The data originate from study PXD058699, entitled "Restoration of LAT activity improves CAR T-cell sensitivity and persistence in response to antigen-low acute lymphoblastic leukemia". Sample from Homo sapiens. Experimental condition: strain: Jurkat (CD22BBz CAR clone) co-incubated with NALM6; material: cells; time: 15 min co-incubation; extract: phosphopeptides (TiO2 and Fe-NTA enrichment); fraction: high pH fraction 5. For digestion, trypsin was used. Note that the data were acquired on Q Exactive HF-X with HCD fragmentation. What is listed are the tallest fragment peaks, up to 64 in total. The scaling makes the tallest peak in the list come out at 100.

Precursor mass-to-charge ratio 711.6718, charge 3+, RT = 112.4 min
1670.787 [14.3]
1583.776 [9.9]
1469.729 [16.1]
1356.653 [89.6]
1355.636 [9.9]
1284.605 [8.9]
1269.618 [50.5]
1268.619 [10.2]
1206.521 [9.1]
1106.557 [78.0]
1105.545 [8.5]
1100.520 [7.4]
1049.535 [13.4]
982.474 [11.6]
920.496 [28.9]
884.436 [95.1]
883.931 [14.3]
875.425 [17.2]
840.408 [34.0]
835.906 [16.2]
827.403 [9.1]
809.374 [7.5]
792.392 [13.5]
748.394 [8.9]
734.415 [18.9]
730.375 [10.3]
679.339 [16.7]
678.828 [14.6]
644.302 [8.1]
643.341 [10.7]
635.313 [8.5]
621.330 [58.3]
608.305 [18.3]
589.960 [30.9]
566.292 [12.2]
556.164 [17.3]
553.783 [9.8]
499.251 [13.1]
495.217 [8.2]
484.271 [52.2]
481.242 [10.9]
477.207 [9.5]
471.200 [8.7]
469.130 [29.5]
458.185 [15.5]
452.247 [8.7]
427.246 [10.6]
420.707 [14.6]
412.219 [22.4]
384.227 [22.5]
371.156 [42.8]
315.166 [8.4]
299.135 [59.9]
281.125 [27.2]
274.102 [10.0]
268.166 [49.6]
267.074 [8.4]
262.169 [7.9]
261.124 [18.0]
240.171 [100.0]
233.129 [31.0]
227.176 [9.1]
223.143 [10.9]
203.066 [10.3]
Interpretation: VS[Phospho]VPSNLSYGEWLHGFEK[Label:2H(4)]
Confidence in the match: very high, 99%
Runners-up: none close
Modified residues: phosphorylation on S2 and a SILAC label on K18; Formula: C95H134[2H]4N23O31P; Monoisotopic mass: 2131.9918 Da; Precursor mass error: +0.8 ppm; Cleavages seen: 14 of 17; Protein: Kinectin (KTN1, Q86UP2); Location: 1083-1100; Observed mass: 2131.994 Da
Peak identities: 427.246 [y3]; 484.271 [y4]; 621.330 [y5]; 734.415 [y6]; 920.496 [y7]; 1049.535 [y8]; 1106.557 [y9]; 553.783 [y9++]; 1269.618 [y10]; 635.313 [y10++]; 1356.653 [y11]; 678.828 [y11++]; 1469.729 [y12]; 1583.776 [y13]; 792.392 [y13++]; 835.906 [y14++]; 884.436 [y15++]; 589.960 [y15+++]; 267.074 [b2]; 262.169 [y2-H2O]; 827.403 [y14-NH3++]; 875.425 [y15-H2O++]; 268.166 [b3-H3PO4]; 452.247 [b5-H3PO4]; 566.292 [b6-H3PO4]; 281.125 [int. PSN-H2O]; 299.135 [int. PSN]; 315.166 [int. SNL]; 412.219 [int. PSNL]; 471.200 [int. HGFE]; 499.251 [int. PSNLS]